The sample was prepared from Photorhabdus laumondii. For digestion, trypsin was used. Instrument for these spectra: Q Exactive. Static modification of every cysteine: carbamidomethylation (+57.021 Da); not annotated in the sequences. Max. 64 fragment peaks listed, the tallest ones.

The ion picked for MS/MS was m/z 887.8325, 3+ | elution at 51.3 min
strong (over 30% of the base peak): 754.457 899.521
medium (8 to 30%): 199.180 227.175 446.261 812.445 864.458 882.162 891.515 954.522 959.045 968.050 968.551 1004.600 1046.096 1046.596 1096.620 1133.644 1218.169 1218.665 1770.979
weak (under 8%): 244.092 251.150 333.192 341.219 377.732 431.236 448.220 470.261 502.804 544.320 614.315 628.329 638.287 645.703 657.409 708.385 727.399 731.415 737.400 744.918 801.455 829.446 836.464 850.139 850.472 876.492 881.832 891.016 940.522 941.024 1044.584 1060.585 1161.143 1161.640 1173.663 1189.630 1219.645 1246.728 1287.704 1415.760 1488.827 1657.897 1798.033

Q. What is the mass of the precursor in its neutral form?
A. Evaluating 3 × (m/z − 1.00728) gives 2660.476 Da.

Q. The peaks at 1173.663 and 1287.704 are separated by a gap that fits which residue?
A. That is a gap of 114.041, so it matches asparagine (N) (residue mass 114.043).

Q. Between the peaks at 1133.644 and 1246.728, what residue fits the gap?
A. gap=113.084; residue=leucine or isoleucine (L/I); residue mass=113.084

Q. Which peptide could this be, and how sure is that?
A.
1. LINETGVHPVINQIELHPLLQQR	almost certain

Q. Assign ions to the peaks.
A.
m/z 754.457: y(6)
m/z 899.521: y(15)++
m/z 891.515: y(7)
m/z 968.551: y(16)++ M+1
m/z 199.180: a(2)
m/z 1218.665: y(21)++ M+1
m/z 968.050: y(16)++
m/z 1133.644: y(9)
m/z 864.458: b(8)
m/z 1046.596: y(18)++ M+1
m/z 812.445: y(21)+++
m/z 1218.169: y(21)++
m/z 1004.600: y(8)
m/z 1096.620: y(19)++
m/z 1770.979: b(16)
m/z 1046.096: y(18)++
m/z 446.261: y(7)++
m/z 882.162: precursor-NH3+++
m/z 959.045: y(16)-H2O++
m/z 227.175: b(2)
m/z 954.522: b(17)++
m/z 708.385: b(13)++
m/z 341.219: b(3)
m/z 1657.897: b(15)
m/z 850.472: y(22)+++ M+1
m/z 244.092: internal-NE
m/z 1161.640: y(20)++ M+1
m/z 544.320: y(4)
m/z 836.464: a(8)
m/z 1246.728: y(10)
m/z 1415.760: b(13)
m/z 1798.033: y(15)
m/z 881.832: precursor-H2O+++
m/z 727.399: b(7)
m/z 377.732: y(6)++
m/z 431.236: y(3)
m/z 801.455: y(13)++
m/z 829.446: b(15)++
m/z 1173.663: b(11)
m/z 251.150: internal-LH
m/z 470.261: b(4)
m/z 1287.704: b(12)
m/z 502.804: y(8)++
m/z 1060.585: b(10)
m/z 1161.143: y(20)++
m/z 1488.827: y(12)
m/z 657.409: y(5)
m/z 850.139: y(22)+++
m/z 744.918: y(12)++
m/z 628.329: b(6)